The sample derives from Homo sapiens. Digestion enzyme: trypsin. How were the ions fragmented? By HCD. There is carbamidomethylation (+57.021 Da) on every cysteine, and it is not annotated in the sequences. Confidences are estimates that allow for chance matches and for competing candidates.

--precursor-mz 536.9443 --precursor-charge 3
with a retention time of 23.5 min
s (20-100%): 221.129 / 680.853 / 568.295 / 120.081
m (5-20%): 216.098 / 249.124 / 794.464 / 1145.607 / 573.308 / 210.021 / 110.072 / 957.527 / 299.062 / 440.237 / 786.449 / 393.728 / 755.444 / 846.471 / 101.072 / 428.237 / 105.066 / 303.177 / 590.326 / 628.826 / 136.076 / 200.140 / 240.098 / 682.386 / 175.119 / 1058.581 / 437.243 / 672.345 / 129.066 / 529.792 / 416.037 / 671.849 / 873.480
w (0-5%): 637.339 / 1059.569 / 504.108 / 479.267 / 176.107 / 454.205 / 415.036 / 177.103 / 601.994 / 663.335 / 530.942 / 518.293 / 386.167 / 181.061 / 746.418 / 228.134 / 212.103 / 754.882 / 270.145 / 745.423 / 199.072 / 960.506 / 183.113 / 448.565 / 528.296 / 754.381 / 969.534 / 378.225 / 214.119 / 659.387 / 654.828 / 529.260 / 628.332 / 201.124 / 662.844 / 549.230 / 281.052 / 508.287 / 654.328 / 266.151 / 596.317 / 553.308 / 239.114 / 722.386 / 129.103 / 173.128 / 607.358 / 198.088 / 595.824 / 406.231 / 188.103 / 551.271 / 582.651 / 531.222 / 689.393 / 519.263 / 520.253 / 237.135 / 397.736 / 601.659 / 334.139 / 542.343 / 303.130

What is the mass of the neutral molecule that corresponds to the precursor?
Result 1607.811 Da; calc: (m/z − 1.00728) × 3.

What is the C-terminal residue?
Arginine, written R.

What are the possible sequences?
TFSQSTYLIQHQR
ID confidence: 0.99

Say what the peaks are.
101.07 (imm. Q); 110.07 (imm. H); 120.08 (imm. F); 136.08 (imm. Y); 175.12 (y1); 188.10 (internal SQ-CO); 198.09 (internal SQ-H2O); 216.10 (internal SQ); 221.13 (a2); 249.12 (b2); 303.13 (internal SQS); 303.18 (y2); 397.74 (y6^2); 440.24 (y3); 479.27 (y7^2); 529.79 (y8^2); 530.94 (p-H2O^3); 551.27 (y4-NH3); 568.30 (y4); 573.31 (y9^2); 628.33 (y10-H2O^2); 628.83 (y10-NH3^2); 637.34 (y10^2); 671.85 (y11-H2O^2); 672.35 (y11-NH3^2); 680.85 (y11^2); 754.38 (y12^2); 754.88 (y12^2 M+1); 794.46 (y6); 957.53 (y7); 1058.58 (y8); 1145.61 (y9)

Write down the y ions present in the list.
y1, y2, y3, y4, y6, y7, y8, y9, y10, y11 and y12.